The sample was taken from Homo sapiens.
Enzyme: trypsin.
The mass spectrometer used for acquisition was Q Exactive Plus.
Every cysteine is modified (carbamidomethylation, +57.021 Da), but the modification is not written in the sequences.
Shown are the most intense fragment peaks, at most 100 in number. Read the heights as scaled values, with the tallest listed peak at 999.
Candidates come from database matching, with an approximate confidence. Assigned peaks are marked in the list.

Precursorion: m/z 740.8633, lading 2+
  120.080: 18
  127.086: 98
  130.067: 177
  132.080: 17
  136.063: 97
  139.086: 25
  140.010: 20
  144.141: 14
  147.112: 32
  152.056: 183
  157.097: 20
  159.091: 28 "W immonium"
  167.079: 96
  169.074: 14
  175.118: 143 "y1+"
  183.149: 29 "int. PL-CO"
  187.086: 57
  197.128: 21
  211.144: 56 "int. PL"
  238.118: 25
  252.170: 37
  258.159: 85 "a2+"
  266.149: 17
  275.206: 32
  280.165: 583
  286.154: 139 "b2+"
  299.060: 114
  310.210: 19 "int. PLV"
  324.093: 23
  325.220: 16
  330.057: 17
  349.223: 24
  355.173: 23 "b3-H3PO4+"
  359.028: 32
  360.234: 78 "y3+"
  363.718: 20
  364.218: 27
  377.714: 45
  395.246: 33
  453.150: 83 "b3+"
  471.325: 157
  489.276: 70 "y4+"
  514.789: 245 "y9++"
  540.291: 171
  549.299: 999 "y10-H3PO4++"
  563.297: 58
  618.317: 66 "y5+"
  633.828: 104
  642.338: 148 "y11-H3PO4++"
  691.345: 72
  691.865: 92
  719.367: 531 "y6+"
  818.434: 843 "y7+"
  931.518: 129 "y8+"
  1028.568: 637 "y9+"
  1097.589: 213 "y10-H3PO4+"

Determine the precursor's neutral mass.
Evaluating 2 × (m/z − 1.00728) gives 1479.712 Da.

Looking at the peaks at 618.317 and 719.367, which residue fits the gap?
With a residue mass of 101.048, threonine (T) matches the gap of 101.050.

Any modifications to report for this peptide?
Yes. What should be reported: phosphorylation on S3.

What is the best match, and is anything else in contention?
VWS(ph)PLVTEEGKR (prob. 99%)

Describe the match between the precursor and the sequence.
A theoretical m/z of 740.8634 puts the error at -0.2 ppm.

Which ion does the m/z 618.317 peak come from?
The ion observed at m/z 618.317 is y5+. It represents the last 5 residues (EEGKR), charge 1+.